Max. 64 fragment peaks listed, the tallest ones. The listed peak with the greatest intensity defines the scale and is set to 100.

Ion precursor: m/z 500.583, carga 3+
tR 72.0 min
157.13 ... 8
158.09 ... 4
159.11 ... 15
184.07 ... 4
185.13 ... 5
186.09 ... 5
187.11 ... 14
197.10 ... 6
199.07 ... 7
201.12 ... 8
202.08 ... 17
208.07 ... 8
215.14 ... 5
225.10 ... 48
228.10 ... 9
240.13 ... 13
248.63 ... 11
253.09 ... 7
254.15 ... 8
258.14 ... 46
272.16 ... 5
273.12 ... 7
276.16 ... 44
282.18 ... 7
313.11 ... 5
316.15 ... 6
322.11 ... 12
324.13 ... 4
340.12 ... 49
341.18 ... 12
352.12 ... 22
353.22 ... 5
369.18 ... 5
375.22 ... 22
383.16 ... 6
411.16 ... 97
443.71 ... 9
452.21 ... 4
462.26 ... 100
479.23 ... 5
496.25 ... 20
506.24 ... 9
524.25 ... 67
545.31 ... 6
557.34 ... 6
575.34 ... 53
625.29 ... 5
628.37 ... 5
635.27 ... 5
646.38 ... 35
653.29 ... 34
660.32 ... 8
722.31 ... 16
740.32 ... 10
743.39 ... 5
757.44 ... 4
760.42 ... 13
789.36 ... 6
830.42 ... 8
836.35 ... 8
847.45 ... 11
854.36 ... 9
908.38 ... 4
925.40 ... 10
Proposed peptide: SHDALESNALSVEK (0.99)
Molecular formula: C62H102N18O25; Intensity explained: 84%; Cleavages seen: 11 of 13; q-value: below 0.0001; Source protein: Large ribosomal subunit protein bL32 (rpmF, Q9HZN4); Protein positions: 18-31; Observed mass: 1498.727 Da; Order taken from the database: S1-H2, E13-K14
Fragment annotation:
462.26,y4
411.16,b4
524.25,b5
575.34,y5
340.12,b3
225.10,b2
258.14,y2-H2O
276.16,y2
646.38,y6
653.29,b6
375.22,y3
496.25,a5
202.08,int(SN)
722.31,b7-H2O
159.11,int(SV-CO)
187.11,int(SV)
760.42,y7
322.11,b3-H2O
847.45,y8
925.40,b9
740.32,b7
854.36,b8
506.24,b5-H2O
836.35,b8-H2O
157.13,int(AL-CO)
201.12,int(LS)
254.15,int(ALS-H2O)
830.42,y8-NH3
273.12,int(SNA)
253.09,int(HD)
383.16,a4
316.15,int(SVE)
197.10,a2
272.16,int(ALS)
635.27,b6-H2O
628.37,y6-H2O
185.13,int(AL)
625.29,a6
743.39,y7-NH3
186.09,int(NA)
324.13,int(HDA)
158.09,int(NA-CO)
184.07,int(SN-H2O)

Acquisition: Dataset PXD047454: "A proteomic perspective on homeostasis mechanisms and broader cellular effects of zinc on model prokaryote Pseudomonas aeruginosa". The sample was sourced from Pseudomonas aeruginosa PAO1. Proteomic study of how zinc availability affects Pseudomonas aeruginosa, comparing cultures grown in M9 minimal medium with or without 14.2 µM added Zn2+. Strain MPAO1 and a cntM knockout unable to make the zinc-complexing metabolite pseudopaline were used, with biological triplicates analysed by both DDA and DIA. Cell pellets lysed in HEPES/SDS, benzonase, DTT/iodoacetamide, magnetic bead (SP3-like) clean-up, trypsin digestion; C18 nanoLC 240-min gradient on Q Exactive, DDA top10 and DIA 24 m/z windows. The sample: material: cells; medium: M9 minimal medium; time: 16 h (mid-log phase). enzyme=trypsin. These spectra were measured on Q Exactive.